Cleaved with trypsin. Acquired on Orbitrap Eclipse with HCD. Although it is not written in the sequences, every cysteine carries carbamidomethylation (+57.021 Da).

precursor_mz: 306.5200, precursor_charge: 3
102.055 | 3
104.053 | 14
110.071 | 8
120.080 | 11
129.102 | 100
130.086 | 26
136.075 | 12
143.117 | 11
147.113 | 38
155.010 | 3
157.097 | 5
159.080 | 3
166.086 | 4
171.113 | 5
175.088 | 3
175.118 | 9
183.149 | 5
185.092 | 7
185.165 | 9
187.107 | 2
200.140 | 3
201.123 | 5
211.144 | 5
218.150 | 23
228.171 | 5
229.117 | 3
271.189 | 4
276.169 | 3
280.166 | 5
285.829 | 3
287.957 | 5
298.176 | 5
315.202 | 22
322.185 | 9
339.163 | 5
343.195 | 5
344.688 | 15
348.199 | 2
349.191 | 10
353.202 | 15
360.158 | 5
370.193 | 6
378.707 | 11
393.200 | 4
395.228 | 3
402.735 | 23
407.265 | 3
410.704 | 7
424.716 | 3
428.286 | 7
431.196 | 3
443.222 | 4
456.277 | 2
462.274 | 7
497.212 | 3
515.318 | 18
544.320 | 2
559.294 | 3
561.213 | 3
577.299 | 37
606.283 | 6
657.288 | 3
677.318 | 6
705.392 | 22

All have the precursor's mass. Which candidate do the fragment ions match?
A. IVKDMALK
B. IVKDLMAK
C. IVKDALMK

The answer is B. For the b and y ions, the match counts are 7 for A, 9 for B and 7 for C.

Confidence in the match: 0.99
Fragment assignments:
- y1, 147.113
- y2, 218.150
- y3, 349.191
- y4, 462.274
- y5, 577.299
- y6, 705.392
- y6(2+), 353.202
- y7(2+), 402.735
- b4, 456.277
- y1-18, 129.102
- y1-17, 130.086
- y2-18, 200.140
- y2-17, 201.123
- y5-18, 559.294
- y6-17(2+), 344.688
- a2, 185.165
- a4, 428.286
- int(VK), 228.171
- int(DL), 229.117
- int(VKD), 343.195
- int(DLM), 360.158
- int(DLMA), 431.196
- M immonium, 104.053